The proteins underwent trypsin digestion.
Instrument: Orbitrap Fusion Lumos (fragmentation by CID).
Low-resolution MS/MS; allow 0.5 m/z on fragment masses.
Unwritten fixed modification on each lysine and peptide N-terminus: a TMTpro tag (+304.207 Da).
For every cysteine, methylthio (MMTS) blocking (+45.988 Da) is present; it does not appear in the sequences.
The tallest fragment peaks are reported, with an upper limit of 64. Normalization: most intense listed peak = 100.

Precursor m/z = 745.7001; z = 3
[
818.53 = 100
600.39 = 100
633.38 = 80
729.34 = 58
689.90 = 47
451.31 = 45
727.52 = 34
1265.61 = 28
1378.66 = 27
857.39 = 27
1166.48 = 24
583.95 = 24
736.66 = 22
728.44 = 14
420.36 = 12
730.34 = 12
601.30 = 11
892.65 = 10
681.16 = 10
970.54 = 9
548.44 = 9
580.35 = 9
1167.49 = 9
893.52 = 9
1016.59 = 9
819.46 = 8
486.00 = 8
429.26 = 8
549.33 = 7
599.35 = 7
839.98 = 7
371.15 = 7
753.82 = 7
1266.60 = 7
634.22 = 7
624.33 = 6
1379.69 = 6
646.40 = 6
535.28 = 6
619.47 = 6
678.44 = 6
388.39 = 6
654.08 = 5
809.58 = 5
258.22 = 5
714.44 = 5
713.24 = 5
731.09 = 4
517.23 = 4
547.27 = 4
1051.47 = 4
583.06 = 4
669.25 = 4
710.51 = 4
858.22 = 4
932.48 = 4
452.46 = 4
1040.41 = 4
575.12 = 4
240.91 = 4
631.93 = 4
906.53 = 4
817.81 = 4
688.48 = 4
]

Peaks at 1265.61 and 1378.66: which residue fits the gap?
The residue mass of leucine or isoleucine (L/I) is 113.08, which matches the gap of 113.05.

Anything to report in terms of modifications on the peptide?
No reportable modification.

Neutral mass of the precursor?
Computed: 2234.078 Da. Method: (m/z − 1.00728) × 3.

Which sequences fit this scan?
ELMDEEDVLQECK
Match confidence: 99%

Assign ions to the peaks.
429.26 is y4++ | 451.31 is y1+ | 452.46 is y1+ isotope | 517.23 is b6-H2O++ | 535.28 is y6++ | 547.27 is b2+ | 583.95 is b7++ or y7-H2O++ | 600.39 is y2+ | 601.30 is y2+ isotope | 624.33 is b8-H2O++ | 633.38 is b8++ | 678.44 is b3+ | 689.90 is b9++ | 729.34 is y3+ | 730.34 is y3+ isotope | 753.82 is b10++ | 809.58 is b11-H2O++ | 818.53 is b11++ | 857.39 is y4+ | 858.22 is y4+ isotope | 892.65 is y12-H2O++ or b12++ | 970.54 is y5+ | 1051.47 is b6+ | 1166.48 is b7+ | 1167.49 is b7+ isotope | 1265.61 is b8+ | 1266.60 is b8+ isotope | 1378.66 is b9+ | 1379.69 is b9+ isotope

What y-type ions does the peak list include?
y1, y2, y3, y4, y5 and y6.

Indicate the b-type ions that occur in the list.
b2, b3, b6, b7, b8, b9, b10 and b11.